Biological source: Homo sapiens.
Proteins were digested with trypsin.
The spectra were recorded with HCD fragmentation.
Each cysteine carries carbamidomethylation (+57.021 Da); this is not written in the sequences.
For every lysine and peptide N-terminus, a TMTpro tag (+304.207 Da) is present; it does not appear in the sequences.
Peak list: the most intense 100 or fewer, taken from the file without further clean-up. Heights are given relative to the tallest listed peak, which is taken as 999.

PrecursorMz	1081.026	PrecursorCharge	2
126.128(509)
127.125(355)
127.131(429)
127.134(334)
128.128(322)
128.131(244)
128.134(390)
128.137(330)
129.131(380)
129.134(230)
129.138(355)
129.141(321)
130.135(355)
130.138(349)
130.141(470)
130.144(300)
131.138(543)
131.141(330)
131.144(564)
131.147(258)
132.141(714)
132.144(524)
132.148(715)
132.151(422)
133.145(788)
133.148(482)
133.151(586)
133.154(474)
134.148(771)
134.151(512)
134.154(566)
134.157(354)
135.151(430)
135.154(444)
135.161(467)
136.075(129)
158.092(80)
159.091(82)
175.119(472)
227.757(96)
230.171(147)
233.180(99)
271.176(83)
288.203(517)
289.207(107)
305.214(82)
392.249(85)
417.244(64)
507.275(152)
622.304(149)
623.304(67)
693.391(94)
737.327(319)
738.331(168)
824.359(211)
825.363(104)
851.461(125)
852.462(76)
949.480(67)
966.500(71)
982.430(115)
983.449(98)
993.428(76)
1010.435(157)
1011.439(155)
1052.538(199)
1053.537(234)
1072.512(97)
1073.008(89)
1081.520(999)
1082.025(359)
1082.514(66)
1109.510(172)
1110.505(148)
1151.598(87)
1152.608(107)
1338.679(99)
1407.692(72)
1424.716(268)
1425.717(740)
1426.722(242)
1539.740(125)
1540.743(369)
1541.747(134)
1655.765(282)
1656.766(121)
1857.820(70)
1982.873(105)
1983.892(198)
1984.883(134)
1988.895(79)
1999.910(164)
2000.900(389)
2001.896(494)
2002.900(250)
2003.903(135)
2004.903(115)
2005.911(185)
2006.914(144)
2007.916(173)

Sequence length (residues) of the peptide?
A total of 16 residues.

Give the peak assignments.
reporter ion at 126.13, reporter ion at 127.13, reporter ion at 127.13, reporter ion at 127.13, reporter ion at 128.13, reporter ion at 128.13, reporter ion at 128.13, reporter ion at 128.14, reporter ion at 129.13, reporter ion at 129.13, reporter ion at 129.14, reporter ion at 129.14, reporter ion at 130.14, reporter ion at 130.14, reporter ion at 130.14, reporter ion at 130.14, reporter ion at 131.14, reporter ion at 131.14, reporter ion at 131.14, reporter ion at 131.15, reporter ion at 132.14, reporter ion at 132.14, reporter ion at 132.15, reporter ion at 132.15, reporter ion at 133.15, reporter ion at 133.15, reporter ion at 133.15, reporter ion at 133.15, reporter ion at 134.15, reporter ion at 134.15, reporter ion at 134.15, reporter ion at 134.16, reporter ion at 135.15, reporter ion at 135.15, reporter ion at 135.16, Imm-Y at 136.08, y1-NH3 at 158.09, Imm-W at 159.09, y1 at 175.12, y2-NH3 at 271.18, y2 at 288.20, y2+i at 289.21, intact tag at 305.21, b1 at 392.25, y3 at 417.24, b2 at 507.28, b3 at 622.30, b3+i at 623.30, y5 at 693.39, b4 at 737.33, b4+i at 738.33, b5 at 824.36, b5+i at 825.36, y7 at 851.46, y7+i at 852.46, b6 at 1010.44, b6+i at 1011.44, y9 at 1052.54, y9+i at 1053.54, prec-NH3^2 at 1072.51, prec-NH3^2+i at 1073.01, b7 at 1109.51, b7+i at 1110.51, y10 at 1151.60, y10+i at 1152.61, y12-NH3 at 1407.69, y12 at 1424.72, y13 at 1539.74

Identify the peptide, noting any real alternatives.
SDDDSWVSNGTYLELR (confidence 0.99)

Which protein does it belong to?
Oxysterol-binding protein-related protein 3 (OSBPL3, Q9H4L5), residues 858 to 873.

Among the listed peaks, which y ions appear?
y1, y2, y3, y5, y7, y9, y10, y12 and y13.

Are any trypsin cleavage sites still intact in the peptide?
Missed cleavages: none.